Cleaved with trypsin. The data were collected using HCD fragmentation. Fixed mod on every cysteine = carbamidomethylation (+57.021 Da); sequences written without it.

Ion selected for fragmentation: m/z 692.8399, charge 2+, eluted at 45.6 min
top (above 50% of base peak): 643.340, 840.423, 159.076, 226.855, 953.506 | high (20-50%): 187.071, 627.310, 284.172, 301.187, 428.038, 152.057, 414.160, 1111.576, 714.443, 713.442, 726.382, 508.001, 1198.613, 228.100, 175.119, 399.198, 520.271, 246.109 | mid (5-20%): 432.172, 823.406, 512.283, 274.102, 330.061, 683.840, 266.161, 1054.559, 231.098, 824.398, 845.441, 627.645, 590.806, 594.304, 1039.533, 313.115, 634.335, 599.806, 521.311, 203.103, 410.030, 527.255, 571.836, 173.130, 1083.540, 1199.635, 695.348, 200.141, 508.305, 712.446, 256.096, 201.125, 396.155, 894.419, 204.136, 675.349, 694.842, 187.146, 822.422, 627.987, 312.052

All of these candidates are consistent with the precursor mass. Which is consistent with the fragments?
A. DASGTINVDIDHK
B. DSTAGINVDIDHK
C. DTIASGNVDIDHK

Answer: A, DASGTINVDIDHK. The number of matched b and y ions is 14 for A, 8 for B and 6 for C.

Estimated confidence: 99%
Fragment annotation:
159.076	a2
187.071	b2
246.109	a3
256.096	b3-18
266.161	y2-18
274.102	b3
284.172	y2
313.115	b4-18
399.198	y3
414.160	b5-18
432.172	b5
512.283	y4
590.806	y11-18^2+
599.806	y11^2+
627.310	y5
683.840	p-18^2+
726.382	y6
840.423	y7
953.506	y8
1054.559	y9
1111.576	y10
1198.613	y11